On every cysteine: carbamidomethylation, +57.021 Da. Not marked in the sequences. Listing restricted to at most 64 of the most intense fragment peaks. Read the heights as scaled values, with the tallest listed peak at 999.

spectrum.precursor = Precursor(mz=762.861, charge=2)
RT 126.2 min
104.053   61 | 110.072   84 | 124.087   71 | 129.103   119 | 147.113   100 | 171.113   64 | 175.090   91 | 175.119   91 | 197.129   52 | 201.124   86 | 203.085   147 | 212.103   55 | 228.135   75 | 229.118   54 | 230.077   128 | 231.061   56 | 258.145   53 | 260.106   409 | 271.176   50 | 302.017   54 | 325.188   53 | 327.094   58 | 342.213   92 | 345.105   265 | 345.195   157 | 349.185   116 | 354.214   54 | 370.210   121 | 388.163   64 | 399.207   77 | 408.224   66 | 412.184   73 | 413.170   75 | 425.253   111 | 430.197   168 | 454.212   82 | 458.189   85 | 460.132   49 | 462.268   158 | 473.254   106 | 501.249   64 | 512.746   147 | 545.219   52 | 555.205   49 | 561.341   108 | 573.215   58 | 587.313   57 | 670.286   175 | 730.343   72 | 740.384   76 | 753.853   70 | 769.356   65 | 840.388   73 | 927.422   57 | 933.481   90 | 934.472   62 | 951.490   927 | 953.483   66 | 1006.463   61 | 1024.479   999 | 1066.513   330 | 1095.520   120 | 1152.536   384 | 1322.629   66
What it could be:
1. MAGLGAPSAVSECFK: 0.99
Cleavages seen: 11 of 14
Organism: Homo sapiens
Observed mass: 1523.707 Da
Specificity: one end was not made by the enzyme
Order taken from the database: M1-A2, S11-E12, C13-F14
Peaks accounted for: imm(M) at 104.053, y1-H2O at 129.103, y1 at 147.113, a2 at 175.090, b2 at 203.085, internal-GLG at 228.135, internal-SAV at 258.145, b3 at 260.106, y7-NH3++ at 412.184, y3 at 454.212, a6 at 473.254, b6 at 501.249, y9++ at 512.746, y5 at 670.286, prec-H2O++ at 753.853, y6 at 769.356, y7 at 840.388, y8 at 927.422, y9-H2O at 1006.463, y9 at 1024.479, y10 at 1095.520, y11 at 1152.536

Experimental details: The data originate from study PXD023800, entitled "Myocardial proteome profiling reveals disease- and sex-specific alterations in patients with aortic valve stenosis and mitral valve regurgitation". The sample was prepared from Homo sapiens. Left ventricular myocardial biopsies from patients with aortic valve stenosis, mitral valve regurgitation and healthy donor hearts were profiled by label-free proteomics to find disease- and sex-specific protein changes. Individual samples were measured on an Orbitrap Fusion, and a pooled reference peptide mix from all groups was measured on a Q Exactive HF-X. Experimental condition: run type: pooled QC; method: Q Exactive HF-X, label-free data-dependent acquisition, unfractionated. Proteolysis was carried out with trypsin. Precursor fragmentation: HCD.